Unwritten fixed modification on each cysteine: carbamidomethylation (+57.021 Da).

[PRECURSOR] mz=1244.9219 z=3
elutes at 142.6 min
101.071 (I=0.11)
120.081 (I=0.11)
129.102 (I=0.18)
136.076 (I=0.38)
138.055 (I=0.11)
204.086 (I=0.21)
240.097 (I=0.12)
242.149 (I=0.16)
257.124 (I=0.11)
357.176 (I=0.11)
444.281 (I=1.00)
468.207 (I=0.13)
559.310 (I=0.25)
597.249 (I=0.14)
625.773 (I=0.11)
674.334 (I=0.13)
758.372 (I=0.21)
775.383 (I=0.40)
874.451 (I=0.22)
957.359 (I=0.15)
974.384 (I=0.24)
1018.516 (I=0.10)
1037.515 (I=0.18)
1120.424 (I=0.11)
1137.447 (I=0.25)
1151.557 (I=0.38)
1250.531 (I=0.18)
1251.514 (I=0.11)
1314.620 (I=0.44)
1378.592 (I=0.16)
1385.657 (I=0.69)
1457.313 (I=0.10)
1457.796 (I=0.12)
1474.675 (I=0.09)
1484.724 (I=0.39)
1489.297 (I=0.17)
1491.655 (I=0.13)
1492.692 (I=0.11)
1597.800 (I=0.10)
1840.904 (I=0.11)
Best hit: QQLDECAEYLQISAGSVENLVAYNYVTDDPSLK, near certain
Elemental formula: C162H250N40O59S | Monoisotopic mass: 3731.7513 Da | Precursor error: -2.0 ppm | Bonds covered: 17 of 32 | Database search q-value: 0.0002 | Source protein: AAEL006398-PA (AaeL_AAEL006398, Q176E3) | Order taken from the database: L3-E8, I12-V17, E18-N19, P30-K33
Peak assignments:
a1 101.071
y1-H2O 129.102
imm. Y 136.076
b2-NH3 240.097
internal QL 242.149
b2 257.124
internal QLD 357.176
y4 444.281
b4-NH3 468.207
y5 559.310
b5-NH3 597.249
y6 674.334
y7 775.383
y8 874.451
b8-NH3 957.359
b8 974.384
y9 1037.515
b9-NH3 1120.424
b9 1137.447
y10 1151.557
b10 1250.531
y11 1314.620
b11 1378.592
y12 1385.657
y13 1484.724
y14 1597.800
y16 1840.904

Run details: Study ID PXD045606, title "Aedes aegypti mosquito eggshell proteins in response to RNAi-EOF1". Sample origin: Aedes aegypti aegypti. The peptides come from proteins digested with trypsin. Measurements were performed with Q Exactive Plus as the instrument.